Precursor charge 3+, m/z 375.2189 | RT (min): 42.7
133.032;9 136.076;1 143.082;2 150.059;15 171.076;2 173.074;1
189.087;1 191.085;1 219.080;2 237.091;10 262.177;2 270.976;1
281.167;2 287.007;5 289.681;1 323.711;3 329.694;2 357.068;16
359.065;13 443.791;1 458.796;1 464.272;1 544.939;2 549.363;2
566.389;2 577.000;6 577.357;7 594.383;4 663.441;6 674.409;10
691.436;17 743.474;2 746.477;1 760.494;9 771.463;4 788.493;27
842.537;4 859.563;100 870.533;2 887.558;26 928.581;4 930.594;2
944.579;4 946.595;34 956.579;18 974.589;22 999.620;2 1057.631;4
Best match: LPRRAPPVSM
Confidence: 99%
Formula: C49H86N16O12S
Intensity explained: 76%
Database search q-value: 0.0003
Source protein: C-X-C motif chemokine 14 (CXCL14, O95715)
Protein positions: 4-13
Protein's organism: Homo sapiens
Order taken from the database: L1-R4
Matched peaks:
* 150.059 = y1
* 219.080 = y2-H2O
* 237.091 = y2
* 262.177 = b4(2+)
* 566.389 = a5
* 577.357 = b5-NH3
* 594.383 = b5
* 663.441 = a6
* 674.409 = b6-NH3
* 691.436 = b6
* 760.494 = a7
* 771.463 = b7-NH3
* 788.493 = b7
* 859.563 = a8
* 870.533 = b8-NH3
* 887.558 = b8
* 946.595 = a9
* 956.579 = b9-H2O
* 974.589 = b9

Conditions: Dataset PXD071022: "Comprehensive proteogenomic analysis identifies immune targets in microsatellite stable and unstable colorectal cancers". The sample is from Homo sapiens. Take into account that no protease digestion was applied to these peptides. The instrument used was Orbitrap Ascend.